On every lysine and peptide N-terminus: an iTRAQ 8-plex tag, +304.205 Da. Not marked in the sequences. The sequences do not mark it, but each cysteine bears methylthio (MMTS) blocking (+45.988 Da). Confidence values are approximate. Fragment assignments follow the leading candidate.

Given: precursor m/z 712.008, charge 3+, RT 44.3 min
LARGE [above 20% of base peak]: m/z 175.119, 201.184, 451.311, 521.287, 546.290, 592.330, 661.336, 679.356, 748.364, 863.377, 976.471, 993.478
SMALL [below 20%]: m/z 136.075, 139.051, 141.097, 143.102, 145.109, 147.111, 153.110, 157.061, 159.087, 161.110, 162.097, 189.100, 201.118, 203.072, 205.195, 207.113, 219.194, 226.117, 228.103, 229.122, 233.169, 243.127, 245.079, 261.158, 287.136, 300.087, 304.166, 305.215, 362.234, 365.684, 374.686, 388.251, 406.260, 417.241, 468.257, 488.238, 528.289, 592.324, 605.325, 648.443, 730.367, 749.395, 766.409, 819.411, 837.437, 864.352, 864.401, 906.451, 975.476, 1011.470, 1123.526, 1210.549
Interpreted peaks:
175.119 y1
245.079 internal DE
261.158 internal FL
287.136 y2-NH3
304.166 y2
305.215 whole tag
406.260 b1
417.241 y3
521.287 b2
546.290 y4
592.324 b3
661.336 b4-H2O
679.356 b4
748.364 b5-H2O
819.411 b6-H2O
837.437 b6
863.377 y7
906.451 b7-H2O
976.471 y8
993.478 b8-H2O
1011.470 b8
1123.526 y9
1210.549 y10
Match: TDASSASSFLDSDELER
Confidence in the match: 0.99
Modifications: only the fixed ones | Intensity explained: 55% | Protein match: RNA-binding protein 39 (RBM39, Q14498) | Location: 330-346 | Organism: Homo sapiens | Neutral mass: 2133.002 Da | Order taken from the database: S5-A6, D11-D13

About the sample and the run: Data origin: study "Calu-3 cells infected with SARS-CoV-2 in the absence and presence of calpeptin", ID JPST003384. The sample under study is from Homo sapiens. Cell lysate proteins digested and fractionated (apparently cation exchange, CEX fractions); 85 min LC gradient on a TripleTOF 5600. Sample conditions: strain: Calu-3; material: cells. Digestion: trypsin. Instrument: TripleTOF 5600.